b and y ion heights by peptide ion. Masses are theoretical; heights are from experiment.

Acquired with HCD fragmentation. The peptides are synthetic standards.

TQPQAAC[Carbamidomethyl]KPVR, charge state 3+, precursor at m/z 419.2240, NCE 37
<175.1190, 290> <y_1+>
<186.1237, 20> <y_3++>
<230.1135, 250> <b_2+>
<274.1874, 20> <y_2+>
<330.1865, 70> <y_5++>
<365.7051, 50> <y_6++>
<371.2401, 590> <y_3+>
<401.2236, 50> <y_7++>
<465.2529, 20> <y_8++>
<499.3351, 180> <y_4+>
<513.7793, 130> <y_9++>
<659.3657, 310> <y_5+>
<730.4028, 420> <y_6+>
<801.4399, 1000> <y_7+>
<929.4985, 410> <y_8+>

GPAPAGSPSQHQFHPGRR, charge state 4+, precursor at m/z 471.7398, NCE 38
<130.0854, 60> <y_3+++>
<155.0815, 1000> <b_2+>
<175.1190, 520> <y_1+>
<226.1186, 430> <b_3+>
<243.1508, 200> <y_4++>
<311.6802, 20> <y_5++>
<385.2144, 30> <y_6++>
<449.2437, 130> <y_7++>
<449.5657, 190> <y_11+++>
<478.5764, 20> <y_12+++>
<485.2943, 220> <y_4+>
<517.7732, 210> <y_8++>
<538.2620, 20> <b_7+>
<581.8025, 80> <y_9++>
<625.3185, 250> <y_10++>
<673.8448, 540> <y_11++>
<717.3609, 120> <y_12++>
<745.8716, 530> <y_13++>
<769.4216, 30> <y_6+>
<781.3902, 590> <y_14++>

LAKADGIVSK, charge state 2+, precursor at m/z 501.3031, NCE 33
<147.1128, 390> <y_1+>
<185.1284, 150> <b_2+>
<234.1448, 690> <y_2+>
<313.2234, 40> <b_3+>
<333.2133, 230> <y_3+>
<384.2605, 90> <b_4+>
<409.2425, 680> <y_8++>
<428.2504, 60> <b_9++>
<444.7611, 380> <y_9++>
<499.2875, 70> <b_5+>
<503.3188, 280> <y_5+>
<556.3090, 110> <b_6+>
<618.3457, 300> <y_6+>
<669.3930, 160> <b_7+>
<689.3828, 1000> <y_7+>
<768.4614, 70> <b_8+>
<817.4778, 410> <y_8+>
<888.5149, 210> <y_9+>

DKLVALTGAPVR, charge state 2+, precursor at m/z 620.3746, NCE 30
<244.1292, 350> <b_2+>
<357.2133, 320> <b_3+>
<371.2401, 80> <y_3+>
<442.2773, 40> <y_4+>
<456.2816, 220> <b_4+>
<499.2987, 240> <y_5+>
<527.3188, 120> <b_5+>
<562.8611, 60> <y_11++>
<600.3464, 430> <y_6+>
<640.4028, 100> <b_6+>
<713.4304, 470> <y_7+>
<741.4505, 50> <b_7+>
<784.4676, 1000> <y_8+>
<883.5359, 740> <y_9+>
<996.6201, 380> <y_10+>

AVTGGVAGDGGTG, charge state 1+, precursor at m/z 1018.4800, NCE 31
<171.1128, 110> <b_2+>
<234.1084, 150> <y_3+>
<272.1605, 90> <b_3+>
<329.1819, 1000> <b_4+>
<386.2034, 110> <b_5+>
<463.1783, 70> <y_6+>
<556.3090, 150> <b_7+>
<690.3053, 80> <y_9+>
<728.3574, 100> <b_9+>
<747.3268, 70> <y_10+>
<785.3788, 90> <b_10+>
<848.3745, 200> <y_11+>
<943.4479, 70> <b_12+>

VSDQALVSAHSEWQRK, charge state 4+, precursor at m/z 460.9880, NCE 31
<147.1128, 80> <y_1+>
<187.1077, 140> <b_2+>
<303.2139, 50> <y_2+>
<347.8457, 30> <y_8+++>
<376.8564, 40> <y_9+++>
<430.1932, 110> <b_4+>
<431.2725, 30> <y_3+>
<485.7463, 400> <y_7++>
<501.2303, 280> <b_5+>
<521.2649, 210> <y_8++>
<564.7809, 1000> <y_9++>
<614.3144, 930> <b_6+>
<617.3518, 150> <y_4+>
<670.8571, 530> <y_11++>
<706.3757, 540> <y_12++>
<746.3944, 120> <y_5+>
<770.4050, 70> <y_13++>
<833.4265, 420> <y_6+>
<970.4854, 120> <y_7+>
<1041.5225, 60> <y_8+>
<1128.5544, 100> <y_9+>

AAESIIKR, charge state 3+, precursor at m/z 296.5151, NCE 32
<143.0815, 100> <b_2+>
<175.1190, 1000> <y_1+>
<208.6526, 20> <y_3++>
<265.1947, 50> <y_4++>
<303.2139, 590> <y_2+>
<308.7107, 80> <y_5++>
<416.2980, 970> <y_3+>
<529.3820, 310> <y_4+>
<616.4141, 850> <y_5+>
<745.4567, 110> <y_6+>

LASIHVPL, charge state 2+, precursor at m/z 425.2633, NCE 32
<132.1019, 40> <y_1+>
<185.1284, 340> <b_2+>
<229.1547, 1000> <y_2+>
<261.6554, 20> <b_5++>
<272.1605, 60> <b_3+>
<311.1896, 10> <b_6++>
<328.2231, 60> <y_3+>
<465.2820, 40> <y_4+>
<522.3035, 250> <b_5+>
<621.3719, 100> <b_6+>
<665.3981, 60> <y_6+>
<718.4246, 20> <b_7+>
<736.4352, 50> <y_7+>

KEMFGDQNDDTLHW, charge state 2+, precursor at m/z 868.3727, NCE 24
<205.0972, 20> <y_1+>
<258.1448, 60> <b_2+>
<342.1561, 630> <y_2+>
<389.1853, 120> <b_3+>
<455.2401, 60> <y_3+>
<536.2537, 110> <b_4+>
<556.2878, 130> <y_4+>
<593.2752, 20> <b_5+>
<641.2562, 30> <b_11++>
<671.3148, 90> <y_5+>
<674.2836, 40> <y_11++>
<697.7983, 10> <b_12++>
<708.3021, 190> <b_6+>
<739.8039, 70> <y_12++>
<766.3278, 1000> <b_13++>
<786.3417, 40> <y_6+>
<804.3252, 40> <y_13++>
<836.3607, 40> <b_7+>
<900.3846, 60> <y_7+>
<950.4036, 20> <b_8+>
<1028.4432, 90> <y_8+>
<1065.4305, 60> <b_9+>
<1143.4701, 40> <y_9+>
<1180.4575, 80> <b_10+>
<1200.4916, 120> <y_10+>
<1281.5052, 30> <b_11+>
<1347.5601, 60> <y_11+>
<1394.5892, 150> <b_12+>
<1478.6005, 20> <y_12+>

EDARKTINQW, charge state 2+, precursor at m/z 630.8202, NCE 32
<205.0972, 474> <y_1+>
<245.0768, 158> <b_2+>
<333.1557, 211> <y_2+>
<447.1987, 158> <y_3+>
<464.7460, 237> <b_8++>
<472.2150, 158> <b_4+>
<473.2669, 842> <y_7++>
<508.7854, 947> <y_8++>
<528.7753, 526> <b_9++>
<566.2989, 211> <y_9++>
<600.3100, 447> <b_5+>
<701.3577, 290> <b_6+>
<814.4418, 605> <b_7+>
<928.4847, 1000> <b_8+>
<1056.5432, 237> <b_9+>

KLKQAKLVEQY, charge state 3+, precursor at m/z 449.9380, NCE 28
<182.0812, 1000> <y_1+>
<242.1863, 90> <b_2+>
<310.1397, 30> <y_2+>
<349.2396, 50> <b_6++>
<370.2813, 50> <b_3+>
<405.7816, 120> <b_7++>
<455.3158, 410> <b_8++>
<498.3398, 20> <b_4+>
<519.8372, 570> <b_9++>
<569.3770, 50> <b_5+>
<583.8664, 330> <b_10++>
<697.4719, 30> <b_6+>
<810.5560, 30> <b_7+>
<909.6244, 20> <b_8+>

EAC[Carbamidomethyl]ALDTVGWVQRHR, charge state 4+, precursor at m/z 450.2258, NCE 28
<175.1190, 80> <y_1+>
<312.1779, 10> <y_2+>
<346.5299, 10> <y_8+++>
<348.2066, 40> <y_5++>
<361.1176, 40> <b_3+>
<432.1548, 60> <b_4+>
<441.2463, 80> <y_6++>
<469.7570, 1000> <y_7++>
<519.2912, 250> <y_8++>
<545.2388, 20> <b_5+>
<569.8151, 190> <y_9++>
<627.3286, 200> <y_10++>
<660.2657, 20> <b_6+>
<683.8705, 20> <y_11++>
<719.3891, 10> <y_12++>
<761.3134, 30> <b_7+>